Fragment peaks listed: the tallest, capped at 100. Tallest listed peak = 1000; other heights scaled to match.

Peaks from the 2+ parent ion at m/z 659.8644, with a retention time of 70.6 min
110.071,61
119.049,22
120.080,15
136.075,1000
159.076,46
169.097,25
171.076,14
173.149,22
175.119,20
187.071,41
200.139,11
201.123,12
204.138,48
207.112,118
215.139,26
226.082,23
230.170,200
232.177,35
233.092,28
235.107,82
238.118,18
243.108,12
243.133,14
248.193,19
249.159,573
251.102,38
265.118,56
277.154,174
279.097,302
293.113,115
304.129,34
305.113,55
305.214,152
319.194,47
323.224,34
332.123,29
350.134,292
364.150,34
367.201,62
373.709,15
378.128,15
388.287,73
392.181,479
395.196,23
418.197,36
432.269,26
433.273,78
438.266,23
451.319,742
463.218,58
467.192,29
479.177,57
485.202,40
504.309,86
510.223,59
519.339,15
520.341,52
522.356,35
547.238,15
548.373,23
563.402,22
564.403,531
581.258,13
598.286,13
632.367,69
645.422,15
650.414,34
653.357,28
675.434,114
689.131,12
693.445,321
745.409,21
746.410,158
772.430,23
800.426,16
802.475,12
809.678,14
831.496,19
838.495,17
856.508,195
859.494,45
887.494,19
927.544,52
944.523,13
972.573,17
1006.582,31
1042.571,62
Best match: LYDAYELK[+304.2071]
Estimated probability: 99%
Mods: a TMTpro tag on K8 | Formula: C56[13C]7H96N10[15N]2O18 | Matched intensity: 73% | Cleavages seen: 6 of 7 | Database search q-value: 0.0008 | Protein match: Annexin A5 (Anxa5, P48036) | Position in protein: 88-95 | Species: Mus musculus | Measured neutral mass: 1317.714 Da | Stretches of unproven order: L1-Y2
Ion assignments: 136.08 is Imm-Y; 159.08 is DA-CO internal; 187.07 is DA internal; 207.11 is AY-CO internal; 215.14 is EL-CO internal; 235.11 is AY internal; 243.13 is EL internal; 249.16 is a2; 251.10 is YD-CO internal; 265.12 is YE-CO internal; 277.15 is b2; 279.10 is YD internal; 293.11 is YE internal; 305.21 is cleaved tag; 350.13 is YDA internal; 364.15 is AYE internal; 392.18 is b3; 451.32 is y1; 463.22 is b4; 479.18 is DAYE internal; 564.40 is y2; 675.43 is y3-H2O; 693.45 is y3; 838.50 is y4-H2O; 856.51 is y4; 927.54 is y5; 1042.57 is y6

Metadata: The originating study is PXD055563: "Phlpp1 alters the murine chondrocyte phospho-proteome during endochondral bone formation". The sample comes from Mus musculus. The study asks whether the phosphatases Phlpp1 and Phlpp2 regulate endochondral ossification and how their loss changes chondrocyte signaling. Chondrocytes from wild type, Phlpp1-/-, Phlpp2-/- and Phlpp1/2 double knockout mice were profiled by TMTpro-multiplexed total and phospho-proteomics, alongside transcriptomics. Proteins were cut into peptides with trypsin. The peptides were measured on Orbitrap Fusion Lumos.